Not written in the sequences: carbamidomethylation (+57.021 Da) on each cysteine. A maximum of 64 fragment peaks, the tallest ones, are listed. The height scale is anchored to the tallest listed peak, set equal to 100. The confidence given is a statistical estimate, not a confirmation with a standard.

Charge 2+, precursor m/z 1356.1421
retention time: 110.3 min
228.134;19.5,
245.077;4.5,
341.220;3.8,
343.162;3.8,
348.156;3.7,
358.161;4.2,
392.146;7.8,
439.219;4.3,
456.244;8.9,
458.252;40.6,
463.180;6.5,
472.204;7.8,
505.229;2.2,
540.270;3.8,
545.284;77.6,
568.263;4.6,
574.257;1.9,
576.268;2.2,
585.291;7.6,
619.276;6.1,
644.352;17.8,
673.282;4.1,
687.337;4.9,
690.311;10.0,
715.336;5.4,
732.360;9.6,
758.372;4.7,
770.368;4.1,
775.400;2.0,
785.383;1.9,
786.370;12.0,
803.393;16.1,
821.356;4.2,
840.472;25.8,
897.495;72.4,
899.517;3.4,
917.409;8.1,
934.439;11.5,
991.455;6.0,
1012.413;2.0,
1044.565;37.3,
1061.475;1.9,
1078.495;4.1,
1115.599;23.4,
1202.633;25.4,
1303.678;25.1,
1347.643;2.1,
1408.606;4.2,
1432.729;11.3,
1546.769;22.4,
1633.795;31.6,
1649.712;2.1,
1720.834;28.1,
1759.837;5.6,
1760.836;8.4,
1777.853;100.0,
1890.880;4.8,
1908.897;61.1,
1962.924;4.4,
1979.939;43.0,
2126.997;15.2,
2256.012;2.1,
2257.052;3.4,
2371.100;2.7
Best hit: LNLDEFAMGSSNETSAFGPVVSPWR
Confidence in the match: confident, 99%
Also possible: none
Chemical formula: C120H179N31O39S
Precursor error: -0.0 ppm
Neutral mass: 2710.270 Da
Order taken from the database: L1-N2, P19-V20, P23-R25
Peak labels: 228.134 (b2), 245.077 (internal-DE), 341.220 (b3), 343.162 (internal-NLD), 348.156 (internal-EFA), 358.161 (internal-LDE), 392.146 (internal-DEF), 439.219 (b4-NH3), 456.244 (b4), 458.252 (y3), 463.180 (internal-DEFA), 472.204 (internal-NLDE), 505.229 (internal-LDEF), 545.284 (y4), 568.263 (b5-NH3), 585.291 (b5), 644.352 (y5), 715.336 (b6-NH3), 732.360 (b6), 775.400 (a7), 785.383 (b7-H2O), 786.370 (b7-NH3), 803.393 (b7), 840.472 (y7), 897.495 (y8), 917.409 (b8-NH3), 934.439 (b8), 991.455 (b9), 1044.565 (y9), 1061.475 (b10-NH3), 1078.495 (b10), 1115.599 (y10), 1202.633 (y11), 1303.678 (y12), 1347.643 (precursor-NH3^2), 1408.606 (b13), 1432.729 (y13), 1546.769 (y14), 1633.795 (y15), 1649.712 (b16-H2O), 1720.834 (y16), 1759.837 (y17-H2O), 1760.836 (y17-NH3), 1777.853 (y17), 1890.880 (y18-H2O), 1908.897 (y18), 1962.924 (y19-NH3), 1979.939 (y19), 2126.997 (y20)

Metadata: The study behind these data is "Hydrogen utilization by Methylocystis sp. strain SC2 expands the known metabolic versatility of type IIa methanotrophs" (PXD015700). Species: Methylocystis hydrogenophila. Sample conditions: strain: SC2; material: cells. The protease here was trypsin. Data were collected on Q Exactive.